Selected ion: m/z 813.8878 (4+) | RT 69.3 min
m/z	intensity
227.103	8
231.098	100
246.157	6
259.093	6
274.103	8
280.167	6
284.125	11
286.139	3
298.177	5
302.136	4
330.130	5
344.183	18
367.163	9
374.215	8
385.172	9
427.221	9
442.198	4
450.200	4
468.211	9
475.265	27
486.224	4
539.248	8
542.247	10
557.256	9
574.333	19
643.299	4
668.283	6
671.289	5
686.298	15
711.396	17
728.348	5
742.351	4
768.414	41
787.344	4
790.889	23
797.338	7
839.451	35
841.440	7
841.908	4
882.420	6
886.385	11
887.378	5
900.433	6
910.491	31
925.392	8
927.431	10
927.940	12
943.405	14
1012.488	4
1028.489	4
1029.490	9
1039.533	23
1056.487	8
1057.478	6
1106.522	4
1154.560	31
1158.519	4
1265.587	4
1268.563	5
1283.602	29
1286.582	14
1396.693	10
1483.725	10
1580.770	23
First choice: TEIPEGTTAEEAGIGDTPSLEDEAAGHVTQAR (confident)
Mods: none; Formula: C134H214N38O56; Monoisotopic mass: 3251.5066 Da; Precursor mass error: +4.8 ppm; Intensity explained: 80%; Bond coverage: 22 of 31; Taxon: Homo sapiens; Observed mass: 3251.522 Da; Order not shown by the fragments: T1-E2, P4-T7, T8-A9, G15-T17, A31-R32
Fragment ions:
| m/z | ion |
|---|---|
| 246.157 | y2 |
| 374.215 | y3 |
| 475.265 | y4 |
| 574.333 | y5 |
| 711.396 | y6 |
| 768.414 | y7 |
| 839.451 | y8 |
| 910.491 | y9 |
| 1039.533 | y10 |
| 1154.560 | y11 |
| 1283.602 | y12 |
| 1396.693 | y13 |
| 1483.725 | y14 |
| 1580.770 | y15 |
| 790.889 | y15 2+ |
| 927.431 | y18 2+ |
| 1012.488 | y20 2+ |
| 231.098 | b2 |
| 344.183 | b3 |
| 728.348 | b7 |
| 900.433 | b9 |
| 1158.519 | b11 |
| 1286.582 | b13 |
| 1265.587 | y12-H2O |
| 882.420 | b9-H2O |
| 1268.563 | b13-H2O |
| 227.103 | internal-PE |
| 259.093 | internal-EE |
| 274.103 | internal-GDT |
| 280.167 | internal-PSL-H2O |
| 284.125 | internal-PEG |
| 286.139 | internal-IGD |
| 298.177 | internal-PSL |
| 302.136 | internal-TAE |
| 330.130 | internal-AEE |
| 385.172 | internal-PEGT |
| 427.221 | internal-PSLE |
| 486.224 | internal-PEGTT |
| 542.247 | internal-PSLED |
| 557.256 | internal-PEGTTA |
| 671.289 | internal-PSLEDE |
| 927.940 | y18 2+ iso1 |

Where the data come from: Sample source (organism): Homo sapiens. Conditions of this sample: material: postmortem brain; clinical group: dementia with Lewy bodies; treatment: pull-down with T18 anti-misfolded tau antibody. Enzyme used for proteolysis: trypsin. Run on Q Exactive, fragmented with HCD.